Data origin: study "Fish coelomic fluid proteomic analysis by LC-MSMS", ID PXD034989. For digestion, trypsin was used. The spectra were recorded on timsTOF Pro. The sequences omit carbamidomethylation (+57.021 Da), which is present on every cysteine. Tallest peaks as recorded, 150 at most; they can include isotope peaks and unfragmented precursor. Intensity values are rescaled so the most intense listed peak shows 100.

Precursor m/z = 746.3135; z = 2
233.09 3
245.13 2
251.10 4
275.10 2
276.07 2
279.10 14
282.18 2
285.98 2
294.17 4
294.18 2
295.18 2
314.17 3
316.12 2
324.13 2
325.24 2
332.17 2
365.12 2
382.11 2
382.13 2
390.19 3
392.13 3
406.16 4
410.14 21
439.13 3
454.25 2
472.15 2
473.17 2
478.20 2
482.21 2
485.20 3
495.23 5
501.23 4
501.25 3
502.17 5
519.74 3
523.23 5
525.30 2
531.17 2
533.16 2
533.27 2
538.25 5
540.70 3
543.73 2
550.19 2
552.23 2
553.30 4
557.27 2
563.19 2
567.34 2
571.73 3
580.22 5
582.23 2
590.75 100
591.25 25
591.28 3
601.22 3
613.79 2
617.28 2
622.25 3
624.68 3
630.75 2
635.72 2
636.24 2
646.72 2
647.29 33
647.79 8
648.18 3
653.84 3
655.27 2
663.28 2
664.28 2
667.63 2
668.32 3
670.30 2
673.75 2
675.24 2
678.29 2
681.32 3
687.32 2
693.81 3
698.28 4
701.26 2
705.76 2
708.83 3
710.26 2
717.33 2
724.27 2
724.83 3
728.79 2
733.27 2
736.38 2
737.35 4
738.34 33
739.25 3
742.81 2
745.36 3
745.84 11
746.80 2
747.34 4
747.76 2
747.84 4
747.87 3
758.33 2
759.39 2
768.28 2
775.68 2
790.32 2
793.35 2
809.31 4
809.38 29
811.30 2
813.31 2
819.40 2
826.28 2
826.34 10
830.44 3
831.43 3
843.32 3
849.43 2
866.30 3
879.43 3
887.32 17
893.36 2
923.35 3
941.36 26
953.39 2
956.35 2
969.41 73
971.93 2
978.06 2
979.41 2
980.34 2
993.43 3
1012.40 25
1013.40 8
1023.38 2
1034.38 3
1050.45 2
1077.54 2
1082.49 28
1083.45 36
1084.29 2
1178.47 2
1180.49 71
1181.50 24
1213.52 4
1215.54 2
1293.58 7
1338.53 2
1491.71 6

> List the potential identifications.
YDMICAGYQEGGK (99%)

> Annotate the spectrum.
251.10 → a2
279.10 → b2
390.19 → y4
392.13 → b3-H2O
410.14 → b3
485.20 → y9^2
495.23 → a4
501.23 → y5-NH3
523.23 → b4
681.32 → y6
738.34 → y7
809.38 → y8
811.30 → b7
956.35 → b8-H2O
969.41 → y9
1082.49 → y10
1213.52 → y11

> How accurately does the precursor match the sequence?
The theoretical m/z is 746.3158, which gives an error of -3.1 ppm.

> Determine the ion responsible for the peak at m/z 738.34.
The peak at m/z 738.34 is assigned to y7, which represents the last 7 residues (GYQEGGK), charge 1+.

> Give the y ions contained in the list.
y4, y6, y7, y8, y9, y10 and y11.